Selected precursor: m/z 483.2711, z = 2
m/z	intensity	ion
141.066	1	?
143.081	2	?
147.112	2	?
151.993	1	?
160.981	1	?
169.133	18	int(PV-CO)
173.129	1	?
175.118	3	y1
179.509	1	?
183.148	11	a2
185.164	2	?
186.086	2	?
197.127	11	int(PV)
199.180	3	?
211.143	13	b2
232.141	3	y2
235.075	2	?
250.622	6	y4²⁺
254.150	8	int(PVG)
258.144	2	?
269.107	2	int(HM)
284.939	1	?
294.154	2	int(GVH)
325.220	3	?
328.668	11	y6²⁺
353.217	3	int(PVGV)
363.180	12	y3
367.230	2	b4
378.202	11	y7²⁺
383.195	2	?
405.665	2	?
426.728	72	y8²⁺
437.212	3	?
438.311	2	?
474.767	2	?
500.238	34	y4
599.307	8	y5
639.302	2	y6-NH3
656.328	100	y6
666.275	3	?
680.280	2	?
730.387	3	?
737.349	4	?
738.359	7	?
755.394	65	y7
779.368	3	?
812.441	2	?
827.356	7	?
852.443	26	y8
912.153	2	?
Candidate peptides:
1) LPVGVHMGR | 99%
Mods: none
Calculated mass: 964.5277 Da
Cleavages seen: 8 of 8
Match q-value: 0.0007
Termini: one end was not made by the enzyme
Order not shown by the fragments: none

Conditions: Biological source: Arabidopsis thaliana. Peptides were generated by digestion with trypsin.